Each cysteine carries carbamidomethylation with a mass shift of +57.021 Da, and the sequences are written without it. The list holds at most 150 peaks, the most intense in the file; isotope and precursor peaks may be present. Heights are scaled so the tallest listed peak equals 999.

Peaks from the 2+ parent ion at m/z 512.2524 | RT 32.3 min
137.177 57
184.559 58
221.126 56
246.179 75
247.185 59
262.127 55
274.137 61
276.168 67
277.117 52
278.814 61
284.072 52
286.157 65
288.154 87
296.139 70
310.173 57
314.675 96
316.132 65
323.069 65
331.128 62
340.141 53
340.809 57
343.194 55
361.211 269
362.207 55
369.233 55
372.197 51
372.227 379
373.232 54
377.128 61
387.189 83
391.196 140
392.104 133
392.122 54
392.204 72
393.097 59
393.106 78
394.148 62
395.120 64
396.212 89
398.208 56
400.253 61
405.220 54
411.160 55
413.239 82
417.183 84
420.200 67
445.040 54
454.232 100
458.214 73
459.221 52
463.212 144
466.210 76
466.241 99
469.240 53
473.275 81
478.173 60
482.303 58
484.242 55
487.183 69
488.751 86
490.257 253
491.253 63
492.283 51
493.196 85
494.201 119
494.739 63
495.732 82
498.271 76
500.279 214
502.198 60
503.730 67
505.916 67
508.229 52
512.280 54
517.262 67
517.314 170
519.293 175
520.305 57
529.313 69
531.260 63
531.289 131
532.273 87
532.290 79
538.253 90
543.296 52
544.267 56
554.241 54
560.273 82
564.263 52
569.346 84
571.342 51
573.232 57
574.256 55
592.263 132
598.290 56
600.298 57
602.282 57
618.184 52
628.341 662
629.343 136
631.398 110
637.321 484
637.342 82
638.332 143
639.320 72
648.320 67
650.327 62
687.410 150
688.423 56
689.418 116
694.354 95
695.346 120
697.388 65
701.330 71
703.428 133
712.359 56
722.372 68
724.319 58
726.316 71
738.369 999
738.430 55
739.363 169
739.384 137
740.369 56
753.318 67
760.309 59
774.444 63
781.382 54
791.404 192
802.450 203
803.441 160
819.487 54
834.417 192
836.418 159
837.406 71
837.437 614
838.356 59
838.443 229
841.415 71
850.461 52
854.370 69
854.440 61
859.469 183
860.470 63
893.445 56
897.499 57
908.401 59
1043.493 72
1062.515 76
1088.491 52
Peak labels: 246.18 y(2), 361.21 y(3), 490.26 y(4), 637.32 y(5), 738.37 y(6), 837.44 y(7), 387.19 b(4), 493.20 TFED internal, 838.44 y(7) iso1
Peptide candidates:
* GEVTFEDVK - near certain, 99%
Formula: C45H70N10O17
Monoisotopic mass: 1022.4920 Da
Cleavages seen: 6 of 8
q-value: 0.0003
Protein: Electrogenic aspartate/glutamate antiporter SLC25A13, mitochondrial (SLC25A13, Q9UJS0)
Protein positions: 105-113
Precursor neutral mass: 1022.490 Da

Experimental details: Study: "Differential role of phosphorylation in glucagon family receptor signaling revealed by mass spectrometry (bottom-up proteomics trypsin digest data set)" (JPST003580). Taxonomy: Homo sapiens. Sample details: strain: FreeStyle 293-F; material: cells; treatment: vehicle (DMSO); time: 10 min. Protease for the digest: trypsin.